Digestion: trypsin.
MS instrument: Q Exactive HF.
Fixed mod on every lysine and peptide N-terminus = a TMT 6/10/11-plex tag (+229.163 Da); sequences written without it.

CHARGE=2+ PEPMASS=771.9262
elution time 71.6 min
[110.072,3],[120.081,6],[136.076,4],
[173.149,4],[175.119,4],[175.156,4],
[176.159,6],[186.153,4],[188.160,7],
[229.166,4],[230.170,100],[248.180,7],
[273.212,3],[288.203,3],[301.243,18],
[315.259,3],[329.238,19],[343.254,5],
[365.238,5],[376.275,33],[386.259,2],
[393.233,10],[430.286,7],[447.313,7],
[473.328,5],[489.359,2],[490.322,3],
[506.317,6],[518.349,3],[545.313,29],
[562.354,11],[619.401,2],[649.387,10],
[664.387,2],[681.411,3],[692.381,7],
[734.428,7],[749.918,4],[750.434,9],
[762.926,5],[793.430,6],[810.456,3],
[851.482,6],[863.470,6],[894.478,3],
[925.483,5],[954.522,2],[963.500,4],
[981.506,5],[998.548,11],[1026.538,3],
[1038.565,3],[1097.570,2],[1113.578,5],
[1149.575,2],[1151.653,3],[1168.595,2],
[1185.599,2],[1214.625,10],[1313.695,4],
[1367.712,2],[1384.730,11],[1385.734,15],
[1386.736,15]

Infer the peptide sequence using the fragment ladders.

Neutral mass 1541.838 Da (precursor m/z 771.9262, 2+).

From a start of water plus a proton (19.018), the y ions read from the C-terminal end:
y1 376.275: +357.257 = K(+229.16)
y2 562.354: +186.079 = W
y3 649.387: +87.033 = S
y4 750.434: +101.047 = T
y5 851.482: +101.048 = T
y6 998.548: +147.066 = F
y7 1113.578: +115.030 = D
y8 1214.625: +101.047 = T
Subtract the last y ion from the whole peptide (MH+): 328.22 = V with the terminal +229.16

Take a proton (1.007) as the start and read the b series from the N-terminus:
b1 329.238: +328.231 = V with the terminal +229.16
b2 430.286: +101.048 = T
b3 545.313: +115.027 = D
b4 692.381: +147.068 = F
b5 793.430: +101.049 = T
b6 894.478: +101.048 = T
b7 981.506: +87.028 = S
Gap from the last b ion to MH+ - H2O: 543.33 = possibly K(+229.16) + W (order not shown)

The match is VTDFTTSWK (calculated mass 1541.850 Da).

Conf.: 99%
Identified fragments: 376.275: y1, 562.354: y2, 649.387: y3, 750.434: y4, 851.482: y5, 998.548: y6, 1113.578: y7, 1214.625: y8, 329.238: b1, 430.286: b2, 545.313: b3, 692.381: b4, 793.430: b5, 894.478: b6, 981.506: b7, 963.500: b7-H2O, 1149.575: b8-H2O, 301.243: a1, 664.387: a4, 762.926: prec-H2O^2, 120.081: immonium F, 230.170: tag ion